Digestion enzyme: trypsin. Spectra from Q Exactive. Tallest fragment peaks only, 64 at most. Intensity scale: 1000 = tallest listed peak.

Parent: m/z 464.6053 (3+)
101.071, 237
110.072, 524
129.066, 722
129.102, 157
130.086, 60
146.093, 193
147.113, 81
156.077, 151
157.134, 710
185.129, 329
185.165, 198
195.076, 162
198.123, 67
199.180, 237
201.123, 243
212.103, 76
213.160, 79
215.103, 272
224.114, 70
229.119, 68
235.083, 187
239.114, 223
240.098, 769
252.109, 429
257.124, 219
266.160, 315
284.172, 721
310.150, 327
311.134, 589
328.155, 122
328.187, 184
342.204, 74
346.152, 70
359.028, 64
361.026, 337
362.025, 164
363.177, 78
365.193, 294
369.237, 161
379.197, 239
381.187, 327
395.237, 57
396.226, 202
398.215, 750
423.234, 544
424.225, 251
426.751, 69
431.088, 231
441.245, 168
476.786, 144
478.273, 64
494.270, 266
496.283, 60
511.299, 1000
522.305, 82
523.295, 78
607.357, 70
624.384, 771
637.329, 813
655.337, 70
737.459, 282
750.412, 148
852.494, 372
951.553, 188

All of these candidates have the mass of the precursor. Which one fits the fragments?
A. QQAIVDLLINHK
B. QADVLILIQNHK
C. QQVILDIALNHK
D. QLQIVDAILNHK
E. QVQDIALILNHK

It is A, QQAIVDLLINHK. Totals of matched b and y ions: 13 for A, 3 for B, 5 for C, 5 for D and 8 for E.

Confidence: 0.99
Fragment annotation: a1 101.071 | immonium H 110.072 | y1-H2O 129.102 | y1-NH3 130.086 | y1 147.113 | int(AI-CO) 157.134 | int(AI) 185.129 | int(IV-CO) 185.165 | int(DL-CO) 201.123 | int(IV) 213.160 | int(VD) 215.103 | int(NH-CO) 224.114 | int(DL) 229.119 | b2-H2O 239.114 | b2-NH3 240.098 | int(NH) 252.109 | b2 257.124 | y2-H2O 266.160 | y2 284.172 | b3-H2O 310.150 | b3-NH3 311.134 | int(IVD) 328.187 | int(DLL) 342.204 | int(INH) 365.193 | y6++ 369.237 | y3-NH3 381.187 | y3 398.215 | b4-H2O 423.234 | y7++ 426.751 | b4 441.245 | y4-NH3 494.270 | y4 511.299 | b5-H2O 522.305 | y5-NH3 607.357 | y5 624.384 | b6-H2O 637.329 | b6 655.337 | y6 737.459 | b7-H2O 750.412 | y7 852.494 | y8 951.553